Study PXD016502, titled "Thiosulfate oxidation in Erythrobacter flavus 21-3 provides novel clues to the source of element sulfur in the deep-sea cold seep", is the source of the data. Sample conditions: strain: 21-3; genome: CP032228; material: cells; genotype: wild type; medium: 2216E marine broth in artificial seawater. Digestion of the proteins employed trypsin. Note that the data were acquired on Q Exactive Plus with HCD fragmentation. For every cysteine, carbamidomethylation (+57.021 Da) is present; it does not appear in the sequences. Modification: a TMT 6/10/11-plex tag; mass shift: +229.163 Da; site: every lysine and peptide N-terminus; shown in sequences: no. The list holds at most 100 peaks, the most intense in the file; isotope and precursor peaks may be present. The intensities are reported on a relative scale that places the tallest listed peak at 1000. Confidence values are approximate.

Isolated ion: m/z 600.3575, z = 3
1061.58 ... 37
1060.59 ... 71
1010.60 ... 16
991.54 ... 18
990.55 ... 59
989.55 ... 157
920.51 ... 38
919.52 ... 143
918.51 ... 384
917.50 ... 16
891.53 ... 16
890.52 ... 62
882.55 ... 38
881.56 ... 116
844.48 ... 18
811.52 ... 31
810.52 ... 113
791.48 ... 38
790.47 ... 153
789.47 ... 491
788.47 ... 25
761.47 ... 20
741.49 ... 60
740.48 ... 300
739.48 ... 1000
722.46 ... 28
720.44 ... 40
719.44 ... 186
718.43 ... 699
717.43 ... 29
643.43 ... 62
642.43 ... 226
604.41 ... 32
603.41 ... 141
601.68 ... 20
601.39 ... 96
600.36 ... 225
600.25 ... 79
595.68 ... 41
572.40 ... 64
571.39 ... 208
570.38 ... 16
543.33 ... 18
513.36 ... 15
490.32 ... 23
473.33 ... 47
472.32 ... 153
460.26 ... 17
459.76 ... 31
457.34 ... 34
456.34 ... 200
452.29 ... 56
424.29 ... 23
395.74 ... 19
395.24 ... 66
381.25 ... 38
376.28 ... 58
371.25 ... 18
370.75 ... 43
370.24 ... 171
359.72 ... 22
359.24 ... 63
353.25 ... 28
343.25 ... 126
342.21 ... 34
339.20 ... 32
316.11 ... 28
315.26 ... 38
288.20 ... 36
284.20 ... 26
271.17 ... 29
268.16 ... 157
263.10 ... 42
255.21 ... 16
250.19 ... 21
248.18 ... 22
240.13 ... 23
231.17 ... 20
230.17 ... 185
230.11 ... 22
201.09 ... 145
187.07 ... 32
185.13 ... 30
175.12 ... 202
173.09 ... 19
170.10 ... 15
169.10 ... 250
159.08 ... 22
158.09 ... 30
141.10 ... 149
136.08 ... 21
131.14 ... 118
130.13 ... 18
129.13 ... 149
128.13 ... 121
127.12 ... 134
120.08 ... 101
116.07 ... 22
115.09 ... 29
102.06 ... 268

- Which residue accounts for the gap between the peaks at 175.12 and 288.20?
  Observed 113.08, residue mass 113.08, matched to leucine or isoleucine (L/I).

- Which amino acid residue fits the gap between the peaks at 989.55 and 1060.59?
  It works out to 71.04, which fits alanine (A) (residue mass 71.04).

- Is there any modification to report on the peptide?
  No.

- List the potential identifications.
  ILFDAEAAPAVIALR
Assignment confidence: near certain

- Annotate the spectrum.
  739.48 y7, 718.43 b4, 789.47 b5, 918.51 b6, 740.48 y7 iso1, 102.06 immonium E, 169.10 internal-AP, 642.43 y6, 600.36 precursor+++, 571.39 y5, 175.12 y1, 456.34 b2, 719.44 b4 iso1, 230.17 cleaved tag, 370.24 y7++, 268.16 internal-PAV, 989.55 b7, 472.32 y4, 790.47 b5 iso1, 129.13 reporter, 141.10 internal-AP-CO, 201.09 internal-AE, 919.52 b6 iso1, 603.41 b3, 127.12 reporter, 343.25 b1, 128.13 reporter, 131.14 reporter, 881.56 y9, 810.52 y8, 120.08 immonium F, 1060.59 b8, 572.40 y5 iso1, 359.24 y3, 890.52 a6, 643.43 y6 iso1, 741.49 y7 iso2, 990.55 b7 iso1, 452.29 internal-PAVIA, 473.33 y4 iso1, 370.75 y7++ iso1, 263.10 internal-FD, 720.44 b4 iso2, 381.25 internal-PAVI, 315.26 a1, 882.55 y9 iso1, 791.48 b5 iso2, 1061.58 b8 iso1, 288.20 y2, 342.21 y3-NH3, 457.34 b2 iso1, 604.41 b3 iso1, 339.20 internal-APAV, 187.07 internal-DA, 811.52 y8 iso1, 185.13 internal-IA, 158.09 y1-NH3, 271.17 y2-NH3, 316.11 internal-DAE, 284.20 internal-AVI, 240.13 internal-AAP, 159.08 internal-DA-CO, 231.17 cleaved tag iso1, 761.47 a5, 173.09 internal-AE-CO, 130.13 reporter, 371.25 y7++ iso2, 891.53 a6 iso1, 1010.60 y10, 170.10 internal-AP iso1